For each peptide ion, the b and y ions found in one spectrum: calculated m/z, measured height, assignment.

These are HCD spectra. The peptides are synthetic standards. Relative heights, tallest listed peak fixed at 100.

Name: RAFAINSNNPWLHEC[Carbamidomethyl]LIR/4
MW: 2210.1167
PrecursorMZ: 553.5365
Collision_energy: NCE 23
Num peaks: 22
175.119 4 y1+
280.171 2 b5++
337.193 3 b6++
375.214 3 b3+
380.709 7 b7++
408.550 20 y9+++
414.213 2 y6++
446.251 76 b4+
494.752 16 b9++
551.604 3 y13+++
559.335 54 b5+
563.795 7 y8++
612.321 100 y9++
669.343 42 y10++
673.378 29 b6+
690.360 4 y5+
726.364 22 y11++
769.880 41 y12++
826.902 26 y13++
827.419 37 y6+
874.453 11 b8+
992.497 3 y16++

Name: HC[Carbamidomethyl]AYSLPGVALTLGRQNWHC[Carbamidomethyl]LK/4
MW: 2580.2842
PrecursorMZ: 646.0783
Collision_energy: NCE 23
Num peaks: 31
147.113 7 y1+
493.232 8 b9++
493.237 8 y7++
509.273 4 y12+++
528.750 10 b10++
532.197 4 b4+
532.949 7 b15+++
532.952 7 y13+++
557.286 4 y4+
571.288 3 y8++
585.292 7 b11++
599.799 9 y9++
617.333 100 y16+++
619.229 14 b5+
635.816 4 b12++
656.341 10 y10++
706.864 24 y11++
721.362 4 b19+++
732.313 36 b6+
743.366 3 y5+
763.406 21 y12++
798.919 32 b15++
798.925 32 y13++
812.400 4 b21+++
815.416 4 y21+++
848.459 9 y14++
876.970 12 y15++
886.388 12 b8+
925.496 30 y16++
985.467 4 y7+
1056.493 6 b10+

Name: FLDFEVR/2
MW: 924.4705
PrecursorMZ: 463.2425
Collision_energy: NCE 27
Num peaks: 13
175.119 3 y1+
261.160 16 b2+
274.187 10 y2+
275.653 1 y4++
333.166 1 y5++
376.187 6 b3+
389.708 1 y6++
403.230 4 y3+
523.255 1 b4+
550.298 19 y4+
652.298 1 b5+
665.325 100 y5+
778.409 16 y6+

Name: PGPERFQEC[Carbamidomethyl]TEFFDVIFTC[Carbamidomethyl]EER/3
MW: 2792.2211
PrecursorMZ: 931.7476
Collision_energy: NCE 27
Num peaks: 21
175.119 12 y1+
304.162 6 y2+
421.179 5 y6++
471.227 5 b8++
551.243 8 b9++
593.235 16 y4+
601.767 8 b10++
666.288 62 b11++
694.282 38 y5+
739.822 35 b12++
812.405 12 b7+
841.351 88 y6+
870.870 100 b14++
920.404 25 b15++
941.448 12 b8+
954.435 67 y7+
976.946 7 b16++
1053.503 24 y8+
1168.530 43 y9+
1315.599 36 y10+
1462.667 18 y11+

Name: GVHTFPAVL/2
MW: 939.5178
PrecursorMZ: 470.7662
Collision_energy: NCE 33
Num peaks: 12
132.102 90 y1+
231.170 28 y2+
294.156 32 b3+
320.166 25 b6++
355.685 3 b7++
395.204 50 b4+
399.260 1 y4+
405.219 1 b8++
542.272 72 b5+
639.325 11 b6+
710.362 100 b7+
809.430 15 b8+

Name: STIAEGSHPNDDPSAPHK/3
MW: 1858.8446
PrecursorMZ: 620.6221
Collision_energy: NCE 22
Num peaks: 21
147.113 1 y1+
189.087 25 b2+
302.171 10 b3+
318.677 4 y6++
373.208 10 b4+
376.190 1 y7++
381.224 2 y3+
502.251 3 b5+
539.252 4 y10++
559.272 2 b6+
607.781 3 y11++
612.760 5 b12++
636.346 7 y6+
651.297 3 y12++
679.808 26 y13++
744.329 37 y14++
751.373 2 y7+
779.848 100 y15++
783.363 1 b8+
836.390 58 y16++
1224.513 1 b12+

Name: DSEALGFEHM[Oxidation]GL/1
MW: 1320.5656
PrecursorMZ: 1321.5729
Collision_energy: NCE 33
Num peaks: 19
132.102 1 y1+
203.066 3 b2+
332.109 14 b3+
336.159 25 y3+
403.146 39 b4+
473.218 100 y4+
516.230 17 b5+
573.251 27 b6+
602.260 22 y5+
720.320 26 b7+
749.329 14 y6+
806.350 43 y7+
849.362 24 b8+
919.434 15 y8+
986.421 88 b9+
990.471 11 y9+
1133.457 17 b10+
1190.478 5 b11+
1206.546 6 y11+

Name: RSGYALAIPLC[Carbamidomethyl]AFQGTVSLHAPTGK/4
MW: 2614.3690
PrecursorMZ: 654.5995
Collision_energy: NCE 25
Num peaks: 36
147.113 1 y1+
305.669 1 y6++
324.677 5 b6++
360.195 24 b7++
402.235 7 y4+
416.737 6 b8++
455.261 1 y9++
465.264 4 b9++
473.272 4 y5+
525.265 2 y15+++
534.296 3 y11++
535.262 6 b5+
595.310 99 y17+++
598.325 2 y12++
610.331 4 y6+
633.005 5 y18+++
648.346 17 b6+
671.859 5 y13++
707.378 8 y14++
719.383 72 b7+
723.415 1 y7+
772.412 1 y22+++
787.393 18 y15++
791.419 1 y23+++
803.414 1 b15++
810.447 4 y8+
820.430 1 y24+++
832.468 45 b8+
843.935 7 y16++
892.462 100 y17++
909.515 2 y9+
949.004 2 y18++
984.522 2 y19++
1042.604 1 b10+
1067.584 2 y11+
1195.643 1 y12+

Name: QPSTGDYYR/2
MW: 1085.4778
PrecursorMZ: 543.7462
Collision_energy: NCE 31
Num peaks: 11
175.119 24 y1+
226.119 3 b2+
313.151 1 b3+
338.182 16 y2+
479.717 4 y8++
501.246 55 y3+
616.273 20 y4+
673.294 100 y5+
774.342 26 y6+
861.374 98 y7+
958.427 5 y8+